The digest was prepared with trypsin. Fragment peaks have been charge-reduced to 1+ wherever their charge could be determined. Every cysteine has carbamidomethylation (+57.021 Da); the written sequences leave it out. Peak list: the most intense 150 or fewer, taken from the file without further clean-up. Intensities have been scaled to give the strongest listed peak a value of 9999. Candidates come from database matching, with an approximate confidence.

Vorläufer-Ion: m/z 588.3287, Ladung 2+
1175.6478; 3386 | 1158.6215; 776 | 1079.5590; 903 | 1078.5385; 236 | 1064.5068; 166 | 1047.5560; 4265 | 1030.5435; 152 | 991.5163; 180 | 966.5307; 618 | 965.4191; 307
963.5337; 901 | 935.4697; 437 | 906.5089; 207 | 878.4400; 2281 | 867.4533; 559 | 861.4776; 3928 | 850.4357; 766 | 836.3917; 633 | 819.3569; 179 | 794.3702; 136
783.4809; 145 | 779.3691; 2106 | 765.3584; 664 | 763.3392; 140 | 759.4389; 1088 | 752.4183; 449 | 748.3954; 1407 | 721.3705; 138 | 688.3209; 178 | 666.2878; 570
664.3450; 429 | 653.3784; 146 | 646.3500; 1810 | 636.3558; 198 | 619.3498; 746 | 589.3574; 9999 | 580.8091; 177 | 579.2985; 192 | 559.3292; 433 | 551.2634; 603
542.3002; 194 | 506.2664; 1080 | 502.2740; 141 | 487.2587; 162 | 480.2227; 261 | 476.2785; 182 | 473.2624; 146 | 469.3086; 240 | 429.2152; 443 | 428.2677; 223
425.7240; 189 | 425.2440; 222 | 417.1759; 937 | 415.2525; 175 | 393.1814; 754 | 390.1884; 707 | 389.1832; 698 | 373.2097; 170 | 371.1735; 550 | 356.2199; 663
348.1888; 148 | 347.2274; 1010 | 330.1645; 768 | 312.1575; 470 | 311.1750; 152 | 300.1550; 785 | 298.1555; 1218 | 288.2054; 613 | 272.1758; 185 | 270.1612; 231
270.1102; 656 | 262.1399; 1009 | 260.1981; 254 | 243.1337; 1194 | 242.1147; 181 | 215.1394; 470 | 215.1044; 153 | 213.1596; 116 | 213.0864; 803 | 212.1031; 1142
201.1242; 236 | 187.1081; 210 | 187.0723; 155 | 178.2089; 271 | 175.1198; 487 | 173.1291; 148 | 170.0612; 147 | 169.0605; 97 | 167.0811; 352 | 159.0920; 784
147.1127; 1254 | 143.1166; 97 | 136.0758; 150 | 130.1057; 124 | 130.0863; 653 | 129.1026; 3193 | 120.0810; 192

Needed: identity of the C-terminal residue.
Lysine, i.e. K.

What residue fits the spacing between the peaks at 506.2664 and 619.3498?
Between the peaks lies a gap of 113.0834, matching leucine or isoleucine (L/I), for which the residue mass is 113.0841.

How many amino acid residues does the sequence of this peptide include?
It contains 9 residues.

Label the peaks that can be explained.
1047.5560 -> y8 | 861.4776 -> y7 | 1175.6478 -> prec | 129.1026 -> y1-H2O | 748.3954 -> y6 | 147.1127 -> y1 | 298.1555 -> b2-NH3 | 506.2664 -> y4 | 262.1399 -> y2 | 159.0920 -> imm(W) | 393.1814 -> y3 | 619.3498 -> y5 | 356.2199 -> int(IEI) | 130.0863 -> y1-NH3 | 429.2152 -> int(WIE) | 428.2677 -> b3 | 542.3002 -> int(WIEI) | 487.2587 -> int(EILM) | 783.4809 -> b6 | 130.1057 -> y1-H2O 13C

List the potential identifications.
KWIEILMDK
Match confidence: 99%